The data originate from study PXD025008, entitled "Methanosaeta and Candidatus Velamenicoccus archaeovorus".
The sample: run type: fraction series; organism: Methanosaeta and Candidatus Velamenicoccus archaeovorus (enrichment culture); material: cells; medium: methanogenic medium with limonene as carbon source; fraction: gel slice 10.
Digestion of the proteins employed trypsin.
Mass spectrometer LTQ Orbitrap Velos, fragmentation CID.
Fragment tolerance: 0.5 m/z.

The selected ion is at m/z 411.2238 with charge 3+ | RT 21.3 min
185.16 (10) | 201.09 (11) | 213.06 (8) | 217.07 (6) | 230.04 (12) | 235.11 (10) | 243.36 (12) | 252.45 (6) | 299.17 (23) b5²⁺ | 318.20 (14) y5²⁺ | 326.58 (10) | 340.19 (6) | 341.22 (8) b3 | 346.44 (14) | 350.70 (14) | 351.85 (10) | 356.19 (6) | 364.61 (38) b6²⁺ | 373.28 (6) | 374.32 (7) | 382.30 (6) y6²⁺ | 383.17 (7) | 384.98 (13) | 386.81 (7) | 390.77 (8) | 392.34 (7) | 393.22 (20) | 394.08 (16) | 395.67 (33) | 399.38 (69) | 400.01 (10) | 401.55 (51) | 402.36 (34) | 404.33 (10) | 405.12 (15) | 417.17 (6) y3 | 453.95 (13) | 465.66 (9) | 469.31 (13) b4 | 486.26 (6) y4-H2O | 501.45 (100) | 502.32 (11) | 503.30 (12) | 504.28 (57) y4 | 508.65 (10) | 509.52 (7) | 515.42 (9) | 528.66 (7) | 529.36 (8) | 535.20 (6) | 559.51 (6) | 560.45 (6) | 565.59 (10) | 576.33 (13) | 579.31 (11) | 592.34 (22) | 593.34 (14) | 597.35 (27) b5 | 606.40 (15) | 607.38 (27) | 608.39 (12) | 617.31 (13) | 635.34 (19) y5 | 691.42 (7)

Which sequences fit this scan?
RLAQQMSEIR
ID confidence: 99%

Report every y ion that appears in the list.
y3, y4, y5 and y6.